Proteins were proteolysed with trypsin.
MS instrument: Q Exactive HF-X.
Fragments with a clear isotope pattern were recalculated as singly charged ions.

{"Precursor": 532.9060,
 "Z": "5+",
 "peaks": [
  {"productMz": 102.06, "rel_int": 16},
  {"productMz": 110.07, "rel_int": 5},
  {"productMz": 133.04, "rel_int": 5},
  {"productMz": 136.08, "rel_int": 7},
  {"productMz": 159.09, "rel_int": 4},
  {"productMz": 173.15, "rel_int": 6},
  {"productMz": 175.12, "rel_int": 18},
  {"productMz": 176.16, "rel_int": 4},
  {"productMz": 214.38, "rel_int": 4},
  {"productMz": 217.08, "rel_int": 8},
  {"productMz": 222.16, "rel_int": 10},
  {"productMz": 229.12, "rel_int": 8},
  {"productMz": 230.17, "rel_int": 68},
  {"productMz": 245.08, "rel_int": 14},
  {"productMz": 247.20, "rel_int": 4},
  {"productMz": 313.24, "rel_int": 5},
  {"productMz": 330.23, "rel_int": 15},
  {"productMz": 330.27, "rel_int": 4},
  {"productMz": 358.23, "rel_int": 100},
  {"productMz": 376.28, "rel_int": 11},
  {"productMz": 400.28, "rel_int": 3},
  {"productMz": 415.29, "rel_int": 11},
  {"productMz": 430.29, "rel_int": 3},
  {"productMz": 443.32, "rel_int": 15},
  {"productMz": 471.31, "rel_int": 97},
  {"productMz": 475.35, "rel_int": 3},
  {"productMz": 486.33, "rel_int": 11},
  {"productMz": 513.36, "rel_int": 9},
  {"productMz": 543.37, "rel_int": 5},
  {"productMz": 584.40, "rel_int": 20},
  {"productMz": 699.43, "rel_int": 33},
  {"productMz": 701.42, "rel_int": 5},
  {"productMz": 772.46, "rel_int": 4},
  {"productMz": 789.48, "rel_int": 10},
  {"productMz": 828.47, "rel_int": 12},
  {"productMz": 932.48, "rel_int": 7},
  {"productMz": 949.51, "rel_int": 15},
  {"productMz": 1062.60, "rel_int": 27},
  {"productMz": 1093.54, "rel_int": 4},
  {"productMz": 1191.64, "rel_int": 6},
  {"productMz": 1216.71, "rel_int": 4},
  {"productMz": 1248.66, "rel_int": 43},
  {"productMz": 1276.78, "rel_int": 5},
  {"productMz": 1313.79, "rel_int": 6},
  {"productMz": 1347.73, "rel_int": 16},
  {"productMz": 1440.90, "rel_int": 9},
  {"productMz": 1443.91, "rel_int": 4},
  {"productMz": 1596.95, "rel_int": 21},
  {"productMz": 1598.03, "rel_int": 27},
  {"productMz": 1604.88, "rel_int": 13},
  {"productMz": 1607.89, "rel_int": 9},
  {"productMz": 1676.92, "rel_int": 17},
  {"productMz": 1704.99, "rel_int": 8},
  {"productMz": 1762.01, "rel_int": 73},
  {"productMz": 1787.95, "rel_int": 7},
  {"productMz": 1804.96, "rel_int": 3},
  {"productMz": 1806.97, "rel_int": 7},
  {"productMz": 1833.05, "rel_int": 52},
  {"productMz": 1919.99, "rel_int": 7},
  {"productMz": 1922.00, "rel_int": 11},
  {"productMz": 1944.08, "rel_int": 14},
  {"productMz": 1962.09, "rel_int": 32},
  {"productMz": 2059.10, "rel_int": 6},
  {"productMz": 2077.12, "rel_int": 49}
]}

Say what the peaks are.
{"102.06": "imm E", "133.04": "imm C(cam)", "175.12": "y1", "217.08": "int DE-CO", "229.12": "int LD", "230.17": "cleaved tag", "245.08": "int DE", "330.23": "a1", "358.23": "b1", "415.29": "int GK(+229.16)", "443.32": "a2", "471.31": "b2", "486.33": "int AGK(+229.16)", "584.40": "b3", "699.43": "b4", "701.42": "y4-NH3", "772.46": "y5-NH3", "789.48": "y5", "828.47": "b5", "932.48": "y6-NH3", "949.51": "y6", "1062.60": "y7", "1191.64": "y8", "1248.66": "y9", "1313.79": "b8", "1347.73": "y10", "1704.99": "y11", "1762.01": "y12", "1833.05": "y13", "1944.08": "y14-H2O", "1962.09": "y14", "2059.10": "y15-H2O", "2077.12": "y15"}

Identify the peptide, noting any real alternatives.
(+229.16)-QILDEAGK(+229.16)VGELC(+57.02)AGK(+229.16)ER (very high, 99%)

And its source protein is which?
Vinculin (VCL, P18206), residues 301 to 318.

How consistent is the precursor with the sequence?
By calculation the m/z is 532.9060, which means an error of 0.0 ppm.